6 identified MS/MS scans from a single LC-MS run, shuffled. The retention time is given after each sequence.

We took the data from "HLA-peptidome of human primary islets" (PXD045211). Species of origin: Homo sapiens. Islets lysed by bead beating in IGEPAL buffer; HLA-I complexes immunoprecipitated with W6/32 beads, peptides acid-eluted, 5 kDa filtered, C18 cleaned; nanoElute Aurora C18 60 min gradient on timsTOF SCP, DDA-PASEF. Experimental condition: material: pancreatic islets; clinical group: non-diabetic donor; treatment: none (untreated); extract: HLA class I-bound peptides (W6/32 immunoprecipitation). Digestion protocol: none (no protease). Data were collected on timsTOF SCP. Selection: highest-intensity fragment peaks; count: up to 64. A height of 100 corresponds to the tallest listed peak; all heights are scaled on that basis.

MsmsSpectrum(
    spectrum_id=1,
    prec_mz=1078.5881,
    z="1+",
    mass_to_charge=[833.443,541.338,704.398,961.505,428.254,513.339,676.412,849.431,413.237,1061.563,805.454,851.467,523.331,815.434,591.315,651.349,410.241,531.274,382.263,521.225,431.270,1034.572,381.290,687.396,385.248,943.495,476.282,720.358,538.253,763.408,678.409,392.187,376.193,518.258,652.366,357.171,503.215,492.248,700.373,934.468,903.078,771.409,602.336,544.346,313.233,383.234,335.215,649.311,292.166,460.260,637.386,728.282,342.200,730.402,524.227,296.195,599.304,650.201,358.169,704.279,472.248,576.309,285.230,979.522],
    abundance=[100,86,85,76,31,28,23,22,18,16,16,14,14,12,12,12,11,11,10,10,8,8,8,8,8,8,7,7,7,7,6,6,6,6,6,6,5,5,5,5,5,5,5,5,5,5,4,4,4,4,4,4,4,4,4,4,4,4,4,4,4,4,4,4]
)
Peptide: KAIDIYEQV (confidence 99%)
Marked peaks: 285.230 = a3, 342.200 = internal-IDI, 392.187 = internal-DIY, 410.241 = b4-H2O, 413.237 = internal-AIDI, 428.254 = b4, 513.339 = a5, 521.225 = y4-NH3, 523.331 = b5-H2O, 538.253 = y4, 541.338 = b5, 651.349 = y5, 676.412 = a6, 704.398 = b6, 805.454 = a7, 815.434 = b7-H2O, 833.443 = b7, 943.495 = b8-H2O, 961.505 = b8, 1061.563 = precursor-NH3
Eluted at 37.2 min

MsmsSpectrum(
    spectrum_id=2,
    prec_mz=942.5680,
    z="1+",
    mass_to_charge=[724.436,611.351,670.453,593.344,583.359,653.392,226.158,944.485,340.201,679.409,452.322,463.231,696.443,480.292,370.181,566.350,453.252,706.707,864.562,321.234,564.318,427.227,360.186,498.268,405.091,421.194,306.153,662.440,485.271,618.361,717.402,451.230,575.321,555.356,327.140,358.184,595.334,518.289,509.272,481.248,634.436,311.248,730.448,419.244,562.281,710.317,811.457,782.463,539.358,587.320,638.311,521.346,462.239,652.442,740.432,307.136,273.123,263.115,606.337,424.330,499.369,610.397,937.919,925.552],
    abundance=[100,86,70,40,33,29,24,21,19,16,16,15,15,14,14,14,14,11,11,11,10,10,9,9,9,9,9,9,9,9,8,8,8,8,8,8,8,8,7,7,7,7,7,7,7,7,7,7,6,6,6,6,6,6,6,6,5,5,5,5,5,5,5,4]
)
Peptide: ASNPKILSL (confidence 95%)
Marked peaks: 273.123 = b3, 340.201 = internal-NPK, 427.227 = internal-SNPK, 452.322 = internal-PKIL, 481.248 = b5-NH3, 498.268 = b5, 539.358 = internal-PKILS, 583.359 = a6, 593.344 = b6-H2O, 611.351 = b6, 652.442 = y6-H2O, 670.453 = y6, 696.443 = a7, 724.436 = b7, 811.457 = b8, 925.552 = precursor-NH3
Eluted at 38.2 min

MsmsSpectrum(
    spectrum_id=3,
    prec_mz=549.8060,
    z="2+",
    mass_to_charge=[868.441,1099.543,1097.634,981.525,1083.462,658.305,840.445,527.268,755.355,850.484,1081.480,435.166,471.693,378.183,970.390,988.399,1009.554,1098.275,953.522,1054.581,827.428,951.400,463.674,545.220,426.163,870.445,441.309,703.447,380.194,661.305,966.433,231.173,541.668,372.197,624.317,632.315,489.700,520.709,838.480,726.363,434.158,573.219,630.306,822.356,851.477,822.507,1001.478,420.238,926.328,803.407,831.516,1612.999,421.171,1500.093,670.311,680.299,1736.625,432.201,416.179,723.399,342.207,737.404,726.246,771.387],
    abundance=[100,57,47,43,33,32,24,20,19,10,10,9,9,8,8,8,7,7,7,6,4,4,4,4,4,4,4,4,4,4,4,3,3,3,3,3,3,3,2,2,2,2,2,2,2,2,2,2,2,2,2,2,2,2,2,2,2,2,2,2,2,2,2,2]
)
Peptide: IEHFMPLLV (confidence 99%)
Marked peaks: 231.173 = y2, 378.183 = b6++, 380.194 = b3, 416.179 = internal-HFM, 441.309 = y4, 527.268 = b4, 545.220 = internal-EHFM, 630.306 = a5, 658.305 = b5, 755.355 = b6, 840.445 = a7, 868.441 = b7, 953.522 = a8, 981.525 = b8
Eluted at 61.7 min

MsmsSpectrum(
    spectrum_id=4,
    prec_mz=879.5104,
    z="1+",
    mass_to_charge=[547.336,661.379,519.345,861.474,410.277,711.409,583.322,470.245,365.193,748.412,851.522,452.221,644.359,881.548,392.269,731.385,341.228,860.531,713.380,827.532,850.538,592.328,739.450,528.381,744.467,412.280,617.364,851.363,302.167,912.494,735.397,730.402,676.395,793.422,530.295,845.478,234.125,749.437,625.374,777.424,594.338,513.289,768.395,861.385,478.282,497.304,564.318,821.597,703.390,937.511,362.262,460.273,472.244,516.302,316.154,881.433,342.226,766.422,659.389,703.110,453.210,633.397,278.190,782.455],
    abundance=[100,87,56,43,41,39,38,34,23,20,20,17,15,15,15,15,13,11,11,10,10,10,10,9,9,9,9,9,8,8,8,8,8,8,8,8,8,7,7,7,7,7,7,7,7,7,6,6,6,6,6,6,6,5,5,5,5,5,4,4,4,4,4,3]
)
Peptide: PAKLHNSL (confidence 99%)
Marked peaks: 365.193 = internal-LHN, 392.269 = b4-H2O, 410.277 = b4, 452.221 = y4-H2O, 453.210 = y4-NH3, 519.345 = a5, 547.336 = b5, 583.322 = y5, 644.359 = b6-NH3, 661.379 = b6, 730.402 = b7-H2O, 731.385 = b7-NH3, 748.412 = b7, 782.455 = y7
Eluted at 18.3 min

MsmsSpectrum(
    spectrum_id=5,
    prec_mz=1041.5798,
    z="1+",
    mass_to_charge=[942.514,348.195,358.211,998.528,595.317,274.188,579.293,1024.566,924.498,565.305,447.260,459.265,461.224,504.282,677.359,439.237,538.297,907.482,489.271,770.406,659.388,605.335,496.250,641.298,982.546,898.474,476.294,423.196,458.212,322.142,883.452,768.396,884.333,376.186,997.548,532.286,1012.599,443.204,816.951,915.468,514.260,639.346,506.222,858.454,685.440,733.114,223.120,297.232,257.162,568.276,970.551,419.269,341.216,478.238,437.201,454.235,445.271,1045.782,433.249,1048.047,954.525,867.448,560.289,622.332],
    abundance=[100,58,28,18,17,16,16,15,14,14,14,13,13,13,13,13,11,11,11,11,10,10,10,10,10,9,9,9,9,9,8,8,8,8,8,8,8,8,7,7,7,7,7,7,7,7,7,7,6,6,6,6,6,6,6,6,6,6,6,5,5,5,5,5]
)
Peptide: ALYVGYTRV (confidence 99%)
Marked peaks: 274.188 = y2, 322.142 = internal-GYT, 348.195 = b3, 419.269 = a4, 433.249 = internal-LYVG, 447.260 = b4, 476.294 = a5, 478.238 = internal-GYTR, 504.282 = b5, 538.297 = y4, 595.317 = y5, 677.359 = y6-NH3, 768.396 = b7, 907.482 = b8-NH3, 924.498 = b8, 970.551 = y8, 1024.566 = precursor-NH3
Eluted at 36.7 min

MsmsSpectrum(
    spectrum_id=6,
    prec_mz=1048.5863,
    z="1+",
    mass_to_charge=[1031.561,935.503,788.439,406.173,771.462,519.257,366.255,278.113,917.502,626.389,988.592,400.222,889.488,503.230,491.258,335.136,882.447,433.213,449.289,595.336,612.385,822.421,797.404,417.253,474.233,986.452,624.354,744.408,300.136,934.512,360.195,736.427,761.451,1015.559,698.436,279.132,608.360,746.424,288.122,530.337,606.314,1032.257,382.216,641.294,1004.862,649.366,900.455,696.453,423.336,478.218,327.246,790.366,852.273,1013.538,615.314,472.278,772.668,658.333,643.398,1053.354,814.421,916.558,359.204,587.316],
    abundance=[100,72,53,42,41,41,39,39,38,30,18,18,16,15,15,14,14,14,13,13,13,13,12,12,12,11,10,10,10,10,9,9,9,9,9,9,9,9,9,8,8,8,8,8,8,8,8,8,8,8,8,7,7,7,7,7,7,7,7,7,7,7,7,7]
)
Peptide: NYGALLREL (confidence 98%)
Marked peaks: 278.113 = b2, 335.136 = b3, 406.173 = b4, 417.253 = y3, 491.258 = a5, 519.257 = b5, 530.337 = y4, 615.314 = b6-NH3, 626.389 = y5-NH3, 643.398 = y5, 696.453 = y6-H2O, 771.462 = y7, 788.439 = b7, 889.488 = a8, 900.455 = b8-NH3, 916.558 = y8-H2O, 917.502 = b8, 934.512 = y8, 1031.561 = precursor-NH3
Eluted at 49.9 min